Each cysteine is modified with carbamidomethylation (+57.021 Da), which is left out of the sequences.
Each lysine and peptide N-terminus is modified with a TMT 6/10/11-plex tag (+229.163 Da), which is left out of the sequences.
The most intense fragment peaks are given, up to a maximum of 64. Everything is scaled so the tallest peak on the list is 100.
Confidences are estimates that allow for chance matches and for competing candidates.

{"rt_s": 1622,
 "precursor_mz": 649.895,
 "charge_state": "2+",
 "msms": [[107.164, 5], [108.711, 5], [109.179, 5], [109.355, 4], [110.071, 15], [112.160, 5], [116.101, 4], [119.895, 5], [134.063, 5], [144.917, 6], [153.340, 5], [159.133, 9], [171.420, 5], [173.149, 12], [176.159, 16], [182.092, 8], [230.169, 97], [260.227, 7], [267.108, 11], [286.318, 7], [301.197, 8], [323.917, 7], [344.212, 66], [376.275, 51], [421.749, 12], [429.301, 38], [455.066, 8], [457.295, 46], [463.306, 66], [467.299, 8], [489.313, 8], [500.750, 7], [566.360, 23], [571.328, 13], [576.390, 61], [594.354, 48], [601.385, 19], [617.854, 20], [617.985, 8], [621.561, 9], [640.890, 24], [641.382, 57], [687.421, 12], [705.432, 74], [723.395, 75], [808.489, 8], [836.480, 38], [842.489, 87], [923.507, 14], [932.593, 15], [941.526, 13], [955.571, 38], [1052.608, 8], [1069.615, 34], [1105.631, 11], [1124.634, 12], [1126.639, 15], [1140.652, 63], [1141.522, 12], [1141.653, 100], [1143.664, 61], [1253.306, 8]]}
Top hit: NLHELSK
ID confidence: likely
Other possibilities: n/a
Ion assignments: 376.275 y1 | 463.306 y2 | 576.390 y3 | 705.432 y4 | 842.489 y5 | 421.749 y5++ | 955.571 y6 | 344.212 b1 | 457.295 b2 | 594.354 b3 | 723.395 b4 | 836.480 b5 | 923.507 b6 | 687.421 y4-H2O | 429.301 a2 | 566.360 a3 | 808.489 a5 | 640.890 p-H2O++ | 641.382 p-NH3++ | 267.108 internal HE | 110.071 immonium H | 230.169 tag ion

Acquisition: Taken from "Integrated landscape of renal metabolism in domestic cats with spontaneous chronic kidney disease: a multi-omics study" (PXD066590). Organism of origin: Felis catus. Sample conditions: material: kidney cortex. The protein sample was treated with trypsin for digestion. Spectra were acquired on Orbitrap Fusion Lumos.